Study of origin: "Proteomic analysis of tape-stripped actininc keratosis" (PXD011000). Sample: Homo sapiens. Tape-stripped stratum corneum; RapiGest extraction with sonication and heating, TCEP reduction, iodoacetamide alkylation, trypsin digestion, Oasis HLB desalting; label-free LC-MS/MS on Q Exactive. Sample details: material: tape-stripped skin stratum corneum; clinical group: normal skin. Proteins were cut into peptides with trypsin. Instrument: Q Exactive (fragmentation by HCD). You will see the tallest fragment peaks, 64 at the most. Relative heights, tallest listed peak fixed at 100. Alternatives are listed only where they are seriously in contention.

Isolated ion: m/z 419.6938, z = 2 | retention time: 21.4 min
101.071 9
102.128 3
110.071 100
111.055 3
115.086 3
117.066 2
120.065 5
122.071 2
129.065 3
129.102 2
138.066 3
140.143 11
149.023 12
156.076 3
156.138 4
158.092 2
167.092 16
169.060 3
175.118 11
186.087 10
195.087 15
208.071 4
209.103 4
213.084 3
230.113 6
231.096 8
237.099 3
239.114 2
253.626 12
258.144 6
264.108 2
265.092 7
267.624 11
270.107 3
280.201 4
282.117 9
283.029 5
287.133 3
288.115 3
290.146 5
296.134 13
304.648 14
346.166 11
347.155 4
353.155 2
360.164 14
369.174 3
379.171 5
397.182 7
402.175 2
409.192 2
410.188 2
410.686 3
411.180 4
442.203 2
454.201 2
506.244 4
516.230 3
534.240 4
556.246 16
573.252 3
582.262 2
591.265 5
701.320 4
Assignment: HGTTHGQT
How sure: near certain
Precursor error: +0.1 ppm | Matched intensity: 57% | Bonds covered: 7 of 7 | Cleavage: one end was not made by the enzyme
Marked peaks: 101.071 Q immonium, 110.071 H immonium, 120.065 y1+, 158.092 int(GQ-CO), 167.092 a2+, 186.087 int(GQ), 195.087 b2+, 230.113 y2-H2O+, 231.096 y2-NH3+, 239.114 int(TH), 267.624 b5++, 287.133 y3-H2O+, 288.115 y3-NH3+, 296.134 b3+, 360.164 b7++, 379.171 b4-H2O+, 397.182 b4+, 410.686 prec-H2O++, 411.180 prec-NH3++, 442.203 y4+, 506.244 a5+, 516.230 b5-H2O+, 534.240 b5+, 573.252 b6-H2O+, 591.265 b6+, 701.320 y7+